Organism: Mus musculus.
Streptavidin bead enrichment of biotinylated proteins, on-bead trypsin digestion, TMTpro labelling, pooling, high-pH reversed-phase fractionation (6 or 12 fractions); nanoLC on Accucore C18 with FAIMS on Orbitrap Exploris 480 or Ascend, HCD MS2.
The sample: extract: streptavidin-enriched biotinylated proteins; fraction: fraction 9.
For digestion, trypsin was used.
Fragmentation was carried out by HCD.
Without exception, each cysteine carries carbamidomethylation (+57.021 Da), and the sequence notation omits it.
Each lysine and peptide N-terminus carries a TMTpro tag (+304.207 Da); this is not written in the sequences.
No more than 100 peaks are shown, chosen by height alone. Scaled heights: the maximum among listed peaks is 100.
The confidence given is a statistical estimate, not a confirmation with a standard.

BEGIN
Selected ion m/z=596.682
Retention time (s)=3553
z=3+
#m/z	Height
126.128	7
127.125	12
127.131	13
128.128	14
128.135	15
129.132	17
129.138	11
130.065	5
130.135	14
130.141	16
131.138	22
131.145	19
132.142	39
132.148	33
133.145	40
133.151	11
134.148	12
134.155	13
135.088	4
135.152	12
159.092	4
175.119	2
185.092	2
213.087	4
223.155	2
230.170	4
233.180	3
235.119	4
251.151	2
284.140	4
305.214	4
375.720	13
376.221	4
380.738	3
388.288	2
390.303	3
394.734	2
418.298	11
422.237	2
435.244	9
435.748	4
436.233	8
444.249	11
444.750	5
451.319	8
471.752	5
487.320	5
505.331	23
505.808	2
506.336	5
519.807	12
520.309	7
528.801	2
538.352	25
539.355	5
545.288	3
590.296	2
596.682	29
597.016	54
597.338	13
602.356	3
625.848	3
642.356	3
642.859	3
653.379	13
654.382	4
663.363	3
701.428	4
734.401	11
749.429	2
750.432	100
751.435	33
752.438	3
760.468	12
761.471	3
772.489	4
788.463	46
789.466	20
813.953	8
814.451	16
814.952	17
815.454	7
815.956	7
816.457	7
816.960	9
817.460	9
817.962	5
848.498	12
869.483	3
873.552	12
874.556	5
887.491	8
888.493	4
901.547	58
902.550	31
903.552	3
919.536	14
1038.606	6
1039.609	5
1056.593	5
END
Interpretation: LSPWIHPDSK [high, 99%]
Calculated monoisotopic mass: 1787.0227 Da
Backbone bonds with an ion: 8 of 9
Source protein: Protein arginine N-methyltransferase 5 (Prmt5, Q8CIG8)
Residues: 86-95
Species: Mus musculus
Neutral mass: 1787.024 Da
Residues the ladder does not order: P3-W4
Annotation: 451.319 y1+, 538.352 y2+, 653.379 y3+, 750.432 y4+, 375.720 y4++, 887.491 y5+, 444.249 y5++, 642.356 y8++, 418.298 b1+, 505.331 b2+, 788.463 b4+, 901.547 b5+, 1038.606 b6+, 519.807 b6++, 625.848 b8++, 869.483 y5-H2O+, 435.244 y5-H2O++, 487.320 b2-H2O+, 390.303 a1+, 760.468 a4+, 873.552 a5+, 596.682 prec+++, 185.092 int SP, 213.087 int PD, 223.155 int IH-CO, 235.119 int HP, 251.151 int IH, 284.140 int PW, 159.092 imm. W, 305.214 tag ion, 126.128 tag reporter, 127.125 tag reporter, 127.131 tag reporter, 128.128 tag reporter, 128.135 tag reporter, 129.132 tag reporter, 129.138 tag reporter, 130.135 tag reporter, 130.141 tag reporter, 131.138 tag reporter, 131.145 tag reporter, 132.142 tag reporter, 132.148 tag reporter, 133.145 tag reporter, 133.151 tag reporter, 134.148 tag reporter, 134.155 tag reporter, 135.152 tag reporter, 376.221 y4++ isotope, 435.748 y5-H2O++ isotope, 444.750 y5++ isotope, 506.336 b2+ isotope, 520.309 b6++ isotope, 539.355 y2+ isotope, 597.016 prec+++ isotope, 642.859 y8++ isotope, 654.382 y3+ isotope, 751.435 y4+ isotope, 752.438 y4+ 2nd isotope, 761.471 a4+ isotope, 789.466 b4+ isotope, 874.556 a5+ isotope, 888.493 y5+ isotope, 902.550 b5+ isotope, 903.552 b5+ 2nd isotope, 1039.609 b6+ isotope
Likely also present: EQTAHAFVNVLTR (3+), giving 175.119 y1+, 663.363 b3+, 701.428 y6+, 734.401 b4+, 848.498 y7+, 919.536 y8+, 1056.593 y9+